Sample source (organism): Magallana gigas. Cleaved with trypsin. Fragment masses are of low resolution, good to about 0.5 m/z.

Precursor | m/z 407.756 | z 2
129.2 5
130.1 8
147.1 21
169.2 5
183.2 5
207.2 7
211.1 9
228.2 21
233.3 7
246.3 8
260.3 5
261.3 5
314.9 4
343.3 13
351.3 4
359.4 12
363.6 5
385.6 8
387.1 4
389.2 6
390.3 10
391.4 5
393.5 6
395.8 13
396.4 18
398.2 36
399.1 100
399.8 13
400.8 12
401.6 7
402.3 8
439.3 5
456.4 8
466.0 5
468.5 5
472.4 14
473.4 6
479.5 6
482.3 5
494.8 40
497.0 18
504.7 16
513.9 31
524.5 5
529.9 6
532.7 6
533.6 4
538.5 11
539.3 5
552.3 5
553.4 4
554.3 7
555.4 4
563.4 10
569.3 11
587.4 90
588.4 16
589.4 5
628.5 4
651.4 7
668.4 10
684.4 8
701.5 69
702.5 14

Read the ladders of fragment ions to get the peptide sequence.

The precursor ion at m/z 407.756 carries charge 2+, so its neutral mass is 813.497 Da.

y ladder (C-terminus first), start = water + proton (19.018):
y1 147.1: +128.1 = K/Q
y2 246.3: +99.2 = V
y3 359.4: +113.1 = L/I
y4 472.4: +113.0 = L/I
y5 587.4: +115.0 = D
y6 701.5: +114.1 = N
What remains between the final y ion and the whole peptide (MH+)? 113.0 = L/I

b-ion series, N-terminus onward, starting at 1.007 (a proton):
b2 228.2: +227.2 = maybe A + R, or K/Q + V, or L/I + N; order not shown
b3 343.3: +115.1 = D
b4 456.4: +113.1 = L/I
b5 569.3: +112.9 = L/I
b6 668.4: +99.1 = V
Subtracting water and the last b ion from MH+: 128.1 = K/Q

INDIIVK matches; calculated mass 813.496 Da. Note that the steps do not separate L from I or K from Q.

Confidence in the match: high, 98%
What each peak is: 129.2 -> y1-18; 130.1 -> y1-17; 147.1 -> y1; 211.1 -> b2-17; 228.2 -> b2; 246.3 -> y2; 343.3 -> b3; 359.4 -> y3; 399.1 -> precursor-18^2; 439.3 -> b4-17; 456.4 -> b4; 472.4 -> y4; 473.4 -> y4 13C; 552.3 -> b5-17; 569.3 -> b5; 587.4 -> y5; 588.4 -> y5 13C; 651.4 -> b6-17; 668.4 -> b6; 684.4 -> y6-17; 701.5 -> y6; 702.5 -> y6 13C